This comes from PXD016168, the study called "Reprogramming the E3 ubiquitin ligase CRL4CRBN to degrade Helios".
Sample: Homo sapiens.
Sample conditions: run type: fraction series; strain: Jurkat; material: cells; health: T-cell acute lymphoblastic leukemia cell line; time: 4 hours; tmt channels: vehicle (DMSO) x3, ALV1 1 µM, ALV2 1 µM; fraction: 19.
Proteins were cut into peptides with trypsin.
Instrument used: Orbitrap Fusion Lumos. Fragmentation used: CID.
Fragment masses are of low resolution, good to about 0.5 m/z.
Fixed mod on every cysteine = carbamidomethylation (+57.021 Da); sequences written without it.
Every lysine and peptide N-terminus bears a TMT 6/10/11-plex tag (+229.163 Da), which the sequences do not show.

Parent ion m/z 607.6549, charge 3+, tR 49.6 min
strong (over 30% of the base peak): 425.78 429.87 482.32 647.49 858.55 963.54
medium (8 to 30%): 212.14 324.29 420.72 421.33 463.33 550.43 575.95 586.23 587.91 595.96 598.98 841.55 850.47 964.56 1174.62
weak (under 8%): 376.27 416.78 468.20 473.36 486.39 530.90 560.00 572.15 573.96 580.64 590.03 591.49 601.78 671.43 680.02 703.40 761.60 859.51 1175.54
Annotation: 376.27: y1 +K, 463.33: y2 +S, 550.43: y3 +S, 647.49: y4 +P, 324.29: y4^2, 761.60: y5 +N, 858.55: y6 +P, 429.87: y6^2, 486.39: y7^2 +L, 560.00: y8^2 +M(ox), 703.40: b4, 850.47: b5 +M(ox), 425.78: b5^2, 963.54: b6 +L, 482.32: b6^2, 530.90: b7^2 +P, 1174.62: b8 +N, 587.91: b8^2, 680.02: b10^2 +PS, 841.55: y6-NH3, 420.72: y6-H2O^2, 473.36: b6-H2O^2, 601.78: parent-H2O^3, 859.51: y6 isotope, 964.56: b6 isotope, 1175.54: b8 isotope
Possible identities:
- EDTQM(ox)LPNPSSK	99%
Chemical formula: C71[13C]8H131N17[15N]2O27S
Error: +2.0 ppm
Intensity explained: 80%
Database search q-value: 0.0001
Order not fixed by the main ion series: E1-Q4